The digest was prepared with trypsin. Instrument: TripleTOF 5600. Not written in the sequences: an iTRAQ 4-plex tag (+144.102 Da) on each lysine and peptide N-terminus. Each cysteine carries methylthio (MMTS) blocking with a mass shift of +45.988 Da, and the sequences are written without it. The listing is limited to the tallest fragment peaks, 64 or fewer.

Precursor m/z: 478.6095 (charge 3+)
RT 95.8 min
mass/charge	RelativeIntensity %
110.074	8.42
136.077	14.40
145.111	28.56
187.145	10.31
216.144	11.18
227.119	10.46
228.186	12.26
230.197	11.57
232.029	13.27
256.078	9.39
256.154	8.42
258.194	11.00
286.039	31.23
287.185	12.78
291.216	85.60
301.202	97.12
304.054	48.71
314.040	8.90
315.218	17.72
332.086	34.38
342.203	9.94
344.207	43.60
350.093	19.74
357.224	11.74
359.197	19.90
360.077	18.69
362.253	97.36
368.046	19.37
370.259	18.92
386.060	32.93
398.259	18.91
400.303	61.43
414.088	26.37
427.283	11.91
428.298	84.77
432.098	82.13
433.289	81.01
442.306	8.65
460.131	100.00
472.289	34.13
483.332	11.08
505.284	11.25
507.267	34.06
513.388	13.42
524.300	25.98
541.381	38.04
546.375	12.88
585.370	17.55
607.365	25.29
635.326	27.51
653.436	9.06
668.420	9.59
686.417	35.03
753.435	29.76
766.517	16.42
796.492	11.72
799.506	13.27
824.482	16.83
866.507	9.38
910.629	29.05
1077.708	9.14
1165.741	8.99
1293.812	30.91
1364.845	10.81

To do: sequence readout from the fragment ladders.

The precursor ion (m/z 478.6095, charge 3+) has a neutral mass of 1432.807 Da.

The y ladder begins at 19.018 (water plus a proton) and is read from the C-terminus:
y(n) 359.197: +340.179 = a gap, not read here
y(n) 472.289: +113.092 = L/I
y(n) 585.370: +113.081 = L/I
y(n) 686.417: +101.047 = T
y(n) 799.506: +113.089 = L/I
Last y ion to MH+: 634.31 = a gap, not read here

b ions: N-terminus first, starting mass one proton (1.007):
b1 216.144: +215.137 = A with the terminal +144.10
b2 287.185: +71.041 = A
b3 344.207: +57.022 = G
b4 507.267: +163.060 = Y
b5 635.326: +128.059 = Q

Partial sequence: AAGYQLTLL<340.179>. L is written for L/I.

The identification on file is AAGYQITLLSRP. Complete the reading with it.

340.179 = SRP (calculated 340.186)
The peptide's calculated mass is 1432.816 Da.

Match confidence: very high
Explained peaks: 359.197 y3, 472.289 y4, 585.370 y5, 686.417 y6, 799.506 y7, 216.144 b1, 287.185 b2, 344.207 b3, 507.267 b4, 635.326 b5, 668.420 y6-H2O, 136.077 Y immonium
Looks chimeric with: LGLIPKPASAGALAAK/4 at m/z 478.31, with 291.216 y1, 362.253 y2, 428.298 b3, 433.289 y3, 541.381 b4, 546.375 y4, 910.629 b6, 1293.812 b11, 1364.845 b12